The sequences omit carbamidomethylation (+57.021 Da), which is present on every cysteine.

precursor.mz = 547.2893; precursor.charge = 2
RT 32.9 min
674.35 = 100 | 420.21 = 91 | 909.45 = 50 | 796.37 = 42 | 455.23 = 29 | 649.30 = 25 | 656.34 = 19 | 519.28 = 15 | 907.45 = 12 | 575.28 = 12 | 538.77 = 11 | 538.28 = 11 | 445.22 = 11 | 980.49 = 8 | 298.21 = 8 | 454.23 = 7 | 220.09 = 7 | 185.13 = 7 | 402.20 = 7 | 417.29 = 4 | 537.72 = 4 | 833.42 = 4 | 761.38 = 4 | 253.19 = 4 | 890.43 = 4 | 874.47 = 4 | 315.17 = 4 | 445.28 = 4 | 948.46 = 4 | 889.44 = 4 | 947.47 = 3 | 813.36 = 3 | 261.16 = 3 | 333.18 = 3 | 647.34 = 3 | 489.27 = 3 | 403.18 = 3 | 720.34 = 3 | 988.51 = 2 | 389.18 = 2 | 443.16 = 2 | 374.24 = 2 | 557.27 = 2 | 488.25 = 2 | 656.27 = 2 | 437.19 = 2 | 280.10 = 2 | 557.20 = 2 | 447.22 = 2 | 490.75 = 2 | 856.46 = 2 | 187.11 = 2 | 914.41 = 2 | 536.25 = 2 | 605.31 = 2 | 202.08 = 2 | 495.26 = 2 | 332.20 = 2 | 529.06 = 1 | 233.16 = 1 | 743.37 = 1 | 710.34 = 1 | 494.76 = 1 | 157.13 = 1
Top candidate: IALFCDINK
Confidence: confident, 99%
Modifications: only the fixed ones
Chemical formula: C49H80N12O14S
Calculated monoisotopic mass: 1092.5638 Da
Precursor mass error: +0.3 ppm
Bond coverage: 8 of 8
Protein match: CTP synthase (pyrG, P65923)
Residues: 225-233
Species: Staphylococcus aureus
Neutral mass: 1092.564 Da
Stretches of unproven order: none
Fragment ions: 157.13 is a2 | 185.13 is b2 | 261.16 is y2 | 298.21 is b3 | 332.20 is internal ALF | 374.24 is y3 | 417.29 is a4 | 445.28 is b4 | 455.23 is y7 2+ | 489.27 is y4 | 490.75 is y8 2+ | 538.77 is parent-NH3 2+ | 605.31 is b5 | 649.30 is y5 | 720.34 is b6 | 796.37 is y6 | 833.42 is b7 | 909.45 is y7 | 947.47 is b8 | 980.49 is y8

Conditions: Species sampled: Staphylococcus aureus. The sample: strain: USA300 JE2; material: cells; medium: tryptic soy agar with 100 mM MgCl2; time: 24 h growth; extract: streptavidin enrichment of probe-labelled proteins. The peptides result from digestion with trypsin. Spectra were recorded on LTQ Orbitrap using CID fragmentation.